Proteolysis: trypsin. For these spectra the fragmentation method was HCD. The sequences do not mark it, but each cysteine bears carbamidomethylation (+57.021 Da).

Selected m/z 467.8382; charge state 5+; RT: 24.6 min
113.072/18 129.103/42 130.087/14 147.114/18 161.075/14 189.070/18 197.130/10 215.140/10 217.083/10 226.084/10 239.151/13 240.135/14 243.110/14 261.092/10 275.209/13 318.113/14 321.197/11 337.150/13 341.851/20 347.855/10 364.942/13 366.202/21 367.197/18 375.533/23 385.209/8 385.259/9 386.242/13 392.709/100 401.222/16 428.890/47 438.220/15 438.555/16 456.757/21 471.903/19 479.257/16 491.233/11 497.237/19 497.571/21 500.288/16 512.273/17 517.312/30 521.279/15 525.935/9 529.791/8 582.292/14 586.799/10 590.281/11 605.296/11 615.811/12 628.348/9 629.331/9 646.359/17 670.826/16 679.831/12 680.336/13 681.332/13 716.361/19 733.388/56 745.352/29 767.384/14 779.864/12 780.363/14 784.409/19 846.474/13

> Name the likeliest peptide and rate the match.
RRVQEDKEMGMEISENQKK
Est. probability: 0.98

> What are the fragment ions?
147.114 = y1; 275.209 = y2; 517.312 = y4; 646.359 = y5; 733.388 = y6; 367.197 = y6 2+; 846.474 = y7; 582.292 = y10 2+; 784.409 = b6; 392.709 = b6 2+; 456.757 = b7 2+; 521.279 = b8 2+; 347.855 = b8 3+; 586.799 = b9 2+; 745.352 = b12 2+; 497.237 = b12 3+; 129.103 = y1-H2O; 130.087 = y1-NH3; 385.259 = y3-H2O; 386.242 = y3-NH3; 500.288 = y4-NH3; 628.348 = y5-H2O; 629.331 = y5-NH3; 716.361 = y6-NH3; 479.257 = y8-H2O 2+; 767.384 = b6-NH3; 512.273 = b8-H2O 2+; 161.075 = int. MG-CO; 189.070 = int. MG; 217.083 = int. SE; 243.110 = int. NQ; 261.092 = int. EM; 318.113 = int. EMG; 497.571 = b12 3+ M+1

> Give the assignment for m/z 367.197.
The identity of the m/z 367.197 peak is y6 2+: the last 6 residues (SENQKK), charge 2+.

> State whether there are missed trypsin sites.
The number of missed sites is 4: after R1, R2, K7 and K18.

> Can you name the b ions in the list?
b6, b7, b8, b9 and b12.

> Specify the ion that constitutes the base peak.
The identity of the m/z 392.709 peak is b6 2+: the first 6 residues (RRVQED), charge 2+.